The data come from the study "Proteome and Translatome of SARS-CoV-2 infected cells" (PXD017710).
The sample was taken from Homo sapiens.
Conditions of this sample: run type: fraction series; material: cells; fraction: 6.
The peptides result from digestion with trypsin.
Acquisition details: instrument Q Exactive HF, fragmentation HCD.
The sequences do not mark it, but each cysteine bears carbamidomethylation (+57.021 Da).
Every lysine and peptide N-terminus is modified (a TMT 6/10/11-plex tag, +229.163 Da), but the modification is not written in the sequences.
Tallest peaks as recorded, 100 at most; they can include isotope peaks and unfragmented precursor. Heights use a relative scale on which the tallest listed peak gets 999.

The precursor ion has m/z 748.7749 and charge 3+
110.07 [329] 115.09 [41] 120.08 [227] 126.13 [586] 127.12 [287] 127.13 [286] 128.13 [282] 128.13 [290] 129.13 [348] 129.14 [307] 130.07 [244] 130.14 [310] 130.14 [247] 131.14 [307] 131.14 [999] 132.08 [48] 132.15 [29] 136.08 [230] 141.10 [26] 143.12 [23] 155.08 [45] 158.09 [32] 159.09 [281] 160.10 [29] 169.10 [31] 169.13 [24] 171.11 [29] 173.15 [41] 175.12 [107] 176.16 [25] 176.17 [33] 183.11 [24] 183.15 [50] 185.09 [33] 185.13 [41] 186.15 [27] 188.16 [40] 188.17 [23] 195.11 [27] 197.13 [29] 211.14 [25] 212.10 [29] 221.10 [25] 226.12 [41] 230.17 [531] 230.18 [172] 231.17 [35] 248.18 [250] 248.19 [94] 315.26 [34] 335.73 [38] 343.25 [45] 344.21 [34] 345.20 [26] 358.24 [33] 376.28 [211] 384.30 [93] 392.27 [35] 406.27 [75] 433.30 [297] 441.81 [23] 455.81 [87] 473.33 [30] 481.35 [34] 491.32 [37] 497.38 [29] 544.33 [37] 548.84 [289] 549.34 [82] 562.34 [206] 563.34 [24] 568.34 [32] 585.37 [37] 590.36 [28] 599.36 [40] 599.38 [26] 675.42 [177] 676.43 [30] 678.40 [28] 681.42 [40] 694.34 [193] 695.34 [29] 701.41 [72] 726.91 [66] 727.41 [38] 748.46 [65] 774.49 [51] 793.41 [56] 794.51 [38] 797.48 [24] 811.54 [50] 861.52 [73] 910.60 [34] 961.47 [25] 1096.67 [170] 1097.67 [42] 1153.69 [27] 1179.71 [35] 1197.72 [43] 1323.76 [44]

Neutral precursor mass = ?
Neutral mass = 3 × (m/z − 1.00728) = 2243.303 Da.

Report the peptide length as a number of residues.
A total of 16 residues.

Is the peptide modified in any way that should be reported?
No, none to report.

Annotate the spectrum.
126.13 reporter; 127.12 reporter; 127.13 reporter; 128.13 reporter; 128.13 reporter; 129.13 reporter; 129.14 reporter; 130.14 reporter; 130.14 reporter; 131.14 reporter; 131.14 reporter; 132.15 reporter isotope; 159.09 imm(W); 160.10 imm(W) isotope; 230.17 intact tag; 231.17 intact tag isotope; 376.28 y(1); 406.27 b(5) 2+; 433.30 y(2); 455.81 b(6) 2+; 491.32 b(7) 2+; 544.33 y(3)-H2O; 548.84 b(8) 2+; 549.34 b(8) 2+ isotope; 562.34 y(3); 563.34 y(3) isotope; 568.34 b(3)-NH3; 585.37 b(3); 590.36 b(9)-H2O 2+; 599.36 b(9) 2+; 675.42 y(4); 676.43 y(4) isotope; 681.42 b(4)-NH3; 726.91 b(11)-H2O 2+; 727.41 b(11)-H2O 2+ isotope; 774.49 y(5); 794.51 b(5)-NH3; 811.54 b(5); 861.52 y(6); 910.60 b(6); 1096.67 b(8); 1097.67 b(8) isotope; 1179.71 b(9)-H2O; 1197.72 b(9)

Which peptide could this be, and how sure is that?
RAQILVADTWSVLEGK (prob. 99%)